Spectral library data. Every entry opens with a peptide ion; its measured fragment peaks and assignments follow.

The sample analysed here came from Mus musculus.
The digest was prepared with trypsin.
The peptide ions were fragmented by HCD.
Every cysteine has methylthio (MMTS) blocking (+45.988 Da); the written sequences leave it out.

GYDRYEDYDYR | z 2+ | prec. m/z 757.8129
```
#1 147.113 / 0.018
#2 148.466 / 0.015
#3 148.474 / 0.025
#4 148.482 / 0.052
#5 148.490 / 0.119
#6 148.499 / 0.065
#7 148.507 / 0.040
#8 158.093 / 0.018 "y(1)-NH3"
#9 167.055 / 0.097
#10 175.119 / 0.165 "y(1)"
#11 178.223 / 0.040
#12 178.232 / 0.017
#13 185.092 / 0.019
#14 193.097 / 0.041 "a(2)"
#15 201.123 / 0.015
#16 225.043 / 0.037
#17 239.095 / 0.140
#18 243.134 / 0.018
#19 251.101 / 0.018
#20 251.150 / 0.018
#21 278.062 / 0.056
#22 278.113 / 0.020
#23 281.051 / 0.038
#24 299.061 / 0.501
#25 311.171 / 0.015
#26 321.155 / 0.067 "y(2)-NH3"
#27 327.166 / 0.016
#28 338.182 / 1.000 "y(2)"
#29 344.976 / 0.036
#30 355.070 / 0.154
#31 359.028 / 0.277
#32 415.036 / 0.173
#33 429.090 / 0.092
#34 492.220 / 0.017 "b(4)"
#35 494.242 / 0.019
#36 503.108 / 0.062
#37 520.290 / 0.017
#38 590.256 / 0.048 "y(8)^2"
#39 590.757 / 0.049 "y(8)^2 M+1"
#40 616.272 / 0.140 "y(4)"
#41 629.280 / 0.040
#42 635.328 / 0.020
#43 635.828 / 0.091
#44 676.289 / 0.019
#45 707.357 / 0.018
#46 716.391 / 0.020
#47 731.298 / 0.043 "y(5)"
#48 740.286 / 0.054
#49 740.356 / 0.016
#50 749.297 / 0.040 "precursor-NH3^2"
#51 784.328 / 0.018 "b(6)"
#52 842.331 / 0.055 "y(6)-H2O"
#53 860.339 / 0.016 "y(6)"
#54 899.353 / 0.227 "b(7)"
#55 942.466 / 0.030
#56 987.477 / 0.140
#57 1011.520 / 0.017
#58 1023.403 / 0.068 "y(7)"
#59 1030.517 / 0.017
#60 1066.554 / 0.017
#61 1071.514 / 0.028
#62 1105.453 / 0.055
#63 1177.441 / 0.772 "b(9)"
#64 1340.498 / 0.018 "b(10)"
```
Confidence: 99%

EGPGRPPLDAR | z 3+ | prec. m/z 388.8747
```
#1 70.066 / 1.000 "P immonium"
#2 72.081 / 0.178
#3 74.061 / 0.081
#4 84.045 / 0.184 "E-H2O immonium"
#5 84.081 / 0.190
#6 86.097 / 0.724 "L/I immonium"
#7 102.055 / 0.123 "a(1)"
#8 110.072 / 0.127
#9 112.087 / 0.072 "R-NH3 immonium"
#10 115.087 / 0.060
#11 120.081 / 0.588
#12 127.087 / 0.089 "int. GP-CO"
#13 129.102 / 0.243
#14 130.086 / 0.130
#15 136.076 / 0.237
#16 141.066 / 0.085
#17 147.065 / 0.056
#18 147.113 / 0.300
#19 155.081 / 0.051 "int. GP"
#20 156.095 / 0.056
#21 157.133 / 0.072
#22 158.092 / 0.069 "y(1)-NH3"
#23 159.092 / 0.049
#24 169.061 / 0.134 "b(2)-H2O"
#25 173.128 / 0.057
#26 175.119 / 0.403 "y(1)"
#27 186.124 / 0.086
#28 187.144 / 0.085
#29 191.118 / 0.116
#30 197.104 / 0.064
#31 199.180 / 0.066
#32 201.123 / 0.050
#33 207.335 / 0.272
#34 214.119 / 0.052
#35 214.130 / 0.044 "int. GR"
#36 215.139 / 0.060
#37 219.113 / 0.046
#38 223.064 / 0.056
#39 234.650 / 0.045
#40 239.150 / 0.089
#41 240.122 / 0.068 "b(5)-H2O^2"
#42 242.150 / 0.061
#43 244.166 / 0.070
#44 246.156 / 0.723 "y(2)"
#45 251.150 / 0.071
#46 261.156 / 0.054
#47 283.144 / 0.066
#48 295.693 / 0.051
#49 303.301 / 0.104
#50 311.182 / 0.055 "int. PGR"
#51 326.854 / 0.482 "y(9)^3"
#52 334.690 / 0.080 "y(6)^2"
#53 355.070 / 0.067
#54 359.203 / 0.074
#55 361.184 / 0.214 "y(3)"
#56 367.203 / 0.042
#57 371.204 / 0.098
#58 412.741 / 0.054 "y(7)^2"
#59 441.252 / 0.475 "y(8)^2"
#60 468.293 / 0.062
#61 479.236 / 0.249 "b(5)-H2O"
#62 489.777 / 0.113 "y(9)^2"
#63 571.322 / 0.048 "y(5)"
#64 636.347 / 0.069
```
Confidence: 99%

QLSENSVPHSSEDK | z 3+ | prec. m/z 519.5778
```
#1 147.113 / 0.054 "y(1)"
#2 157.097 / 0.054
#3 167.055 / 0.243
#4 189.087 / 0.081 "int. SE-CO"
#5 196.145 / 0.050
#6 197.128 / 0.210 "int. VP"
#7 199.071 / 0.040 "int. SE-H2O"
#8 202.082 / 0.033 "int. NS"
#9 213.160 / 0.043
#10 214.155 / 0.150 "a(2)"
#11 217.082 / 0.103 "int. SE"
#12 223.064 / 0.043
#13 224.139 / 0.036 "b(2)-H2O"
#14 225.123 / 0.047 "b(2)-NH3"
#15 235.118 / 0.059 "int. PH"
#16 239.095 / 0.092
#17 242.150 / 0.044 "b(2)"
#18 262.140 / 0.109 "y(2)"
#19 299.062 / 1.000
#20 301.150 / 0.036 "int. NSV"
#21 312.158 / 0.046 "b(3)-NH3"
#22 313.114 / 0.036
#23 344.976 / 0.128
#24 351.656 / 0.076 "y(6)^2"
#25 359.028 / 0.127
#26 391.178 / 0.060 "y(3)"
#27 400.148 / 0.052
#28 400.182 / 0.473 "y(7)^2"
#29 415.037 / 0.300
#30 418.156 / 0.040 "int. SENS"
#31 420.222 / 0.070
#32 432.240 / 0.034
#33 468.734 / 0.040
#34 493.234 / 0.043 "y(9)^2"
#35 499.215 / 0.039
#36 507.903 / 0.033
#37 513.574 / 0.276 "precursor-H2O^3"
#38 538.227 / 0.040 "int. PHSSE"
#39 541.743 / 0.043 "y(10)-NH3^2"
#40 550.254 / 0.132 "y(10)^2"
#41 554.257 / 0.051 "b(5)-H2O"
#42 565.246 / 0.150 "y(5)"
#43 582.337 / 0.074
#44 605.770 / 0.059 "y(11)-H2O^2"
#45 614.776 / 0.033 "y(11)^2"
#46 623.278 / 0.086
#47 641.289 / 0.187 "b(6)-H2O"
#48 653.252 / 0.075 "int. PHSSED"
#49 658.290 / 0.105 "y(12)^2"
#50 669.368 / 0.034
#51 681.405 / 0.055
#52 702.305 / 0.103 "y(6)"
#53 722.346 / 0.046
#54 740.358 / 0.084 "b(7)-H2O"
#55 752.441 / 0.058
#56 781.347 / 0.071 "y(7)-H2O"
#57 787.410 / 0.037
#58 798.410 / 0.084
#59 799.358 / 0.910 "y(7)"
#60 810.382 / 0.086
#61 839.420 / 0.034
#62 881.484 / 0.077
#63 898.427 / 0.038 "y(8)"
#64 985.457 / 0.041 "y(9)"
```
Confidence: 99%

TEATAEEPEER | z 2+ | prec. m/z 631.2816
```
#1 110.071 / 0.029
#2 111.988 / 0.022
#3 129.102 / 0.378
#4 138.281 / 0.027
#5 140.071 / 0.050
#6 147.113 / 0.054
#7 152.845 / 0.025
#8 155.082 / 0.031 "int. AT-H2O"
#9 168.065 / 0.043
#10 171.950 / 0.022
#11 173.092 / 0.167 "int. AT"
#12 175.119 / 0.102 "y(1)"
#13 183.929 / 0.024
#14 185.092 / 0.052
#15 203.103 / 0.827 "a(2)"
#16 226.119 / 0.054
#17 231.097 / 1.000 "b(2)"
#18 241.753 / 0.029
#19 257.115 / 0.027
#20 284.125 / 0.092 "b(3)-H2O"
#21 302.134 / 0.326 "b(3)"
#22 303.287 / 0.213
#23 303.309 / 0.214
#24 304.161 / 0.051 "y(2)"
#25 330.126 / 0.025
#26 340.327 / 0.026
#27 355.162 / 0.032
#28 376.446 / 0.024
#29 385.171 / 0.114 "b(4)-H2O"
#30 403.183 / 0.113 "b(4)"
#31 456.210 / 0.049 "b(5)-H2O"
#32 513.230 / 0.031 "y(4)-NH3"
#33 530.257 / 0.524 "y(4)"
#34 613.771 / 0.035
#35 615.979 / 0.028
#36 621.819 / 0.028
#37 622.275 / 0.037 "precursor-H2O^2"
#38 622.776 / 0.042 "precursor-H2O^2 M+1"
#39 659.301 / 0.400 "y(5)"
#40 743.778 / 0.033
#41 770.335 / 0.032 "y(6)-H2O"
#42 772.279 / 0.031
#43 773.860 / 0.030
#44 788.340 / 0.576 "y(6)"
#45 817.416 / 0.056
#46 859.380 / 0.580 "y(7)"
#47 886.439 / 0.047
#48 904.446 / 0.035
#49 960.427 / 0.632 "y(8)"
#50 1013.451 / 0.064 "y(9)-H2O"
#51 1031.465 / 0.701 "y(9)"
#52 1033.485 / 0.129
#53 1132.563 / 0.095
#54 1142.513 / 0.034
```
Confidence: 99%